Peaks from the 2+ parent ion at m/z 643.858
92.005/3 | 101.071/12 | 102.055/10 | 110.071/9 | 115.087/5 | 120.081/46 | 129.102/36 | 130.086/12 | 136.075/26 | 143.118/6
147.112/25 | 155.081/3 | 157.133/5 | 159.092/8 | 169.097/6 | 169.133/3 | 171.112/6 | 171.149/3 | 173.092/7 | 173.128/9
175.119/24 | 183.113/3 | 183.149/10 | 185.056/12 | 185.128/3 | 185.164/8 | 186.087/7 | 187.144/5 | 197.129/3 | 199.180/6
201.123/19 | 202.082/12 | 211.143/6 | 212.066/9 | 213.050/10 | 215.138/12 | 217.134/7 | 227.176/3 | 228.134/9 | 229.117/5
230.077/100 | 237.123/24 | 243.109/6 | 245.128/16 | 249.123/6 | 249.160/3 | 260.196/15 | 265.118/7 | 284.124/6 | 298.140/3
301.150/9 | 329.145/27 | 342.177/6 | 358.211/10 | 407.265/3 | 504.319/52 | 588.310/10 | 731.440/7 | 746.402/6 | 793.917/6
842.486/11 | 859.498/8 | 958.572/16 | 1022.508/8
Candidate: DNVVQNIPFLK [99%]
Modified residues: none
Intensity explained: 60%
Bonds covered: 8 of 10
Observed mass: 1285.701 Da
Peak assignments:
  101.071 Q immonium
  120.081 F immonium
  129.102 y1-H2O
  130.086 y1-NH3
  147.112 y1
  183.149 internal-IP-CO
  202.082 a2
  211.143 internal-IP
  212.066 b2-H2O
  213.050 b2-NH3
  217.134 internal-PF-CO
  228.134 internal-VQ
  230.077 b2
  243.109 internal-QN
  245.128 internal-PF
  260.196 y2
  301.150 a3
  329.145 b3
  342.177 internal-VQN
  358.211 internal-IPF
  407.265 y3
  504.319 y4
  731.440 y6
  859.498 y7
  958.572 y8

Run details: The sample was obtained from Phaeocystis antarctica. Digestion: trypsin. Tandem mass spectra were obtained on Q Exactive.